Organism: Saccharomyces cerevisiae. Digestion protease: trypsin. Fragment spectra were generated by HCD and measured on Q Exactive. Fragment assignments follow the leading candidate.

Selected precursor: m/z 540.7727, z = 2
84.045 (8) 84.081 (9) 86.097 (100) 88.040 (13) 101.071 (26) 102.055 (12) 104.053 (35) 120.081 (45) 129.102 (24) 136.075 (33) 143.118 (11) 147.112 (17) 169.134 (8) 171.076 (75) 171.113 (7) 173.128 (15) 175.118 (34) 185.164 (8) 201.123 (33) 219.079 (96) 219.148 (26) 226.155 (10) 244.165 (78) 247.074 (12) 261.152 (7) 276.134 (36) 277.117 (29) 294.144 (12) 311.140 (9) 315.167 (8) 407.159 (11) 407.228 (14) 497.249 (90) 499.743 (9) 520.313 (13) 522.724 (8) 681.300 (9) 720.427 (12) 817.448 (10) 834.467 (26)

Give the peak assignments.
86.10 [Imm-L/I], 219.08 [a2], 244.17 [y2], 104.05 [Imm-M], 136.08 [Imm-Y], 201.12 [internal SI], 834.47 [y7], 129.10 [y1-H2O], 147.11 [y1], 173.13 [internal SI-CO], 407.23 [y3], 520.31 [y4], 88.04 [a1], 720.43 [y6], 247.07 [b2], 817.45 [y7-NH3], 226.16 [y2-H2O], 84.08 [Imm-K-NH3], 315.17 [internal NSI]

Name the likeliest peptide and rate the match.
DMNSILYPK
Probability correct: 0.99
Lower-ranked matches: none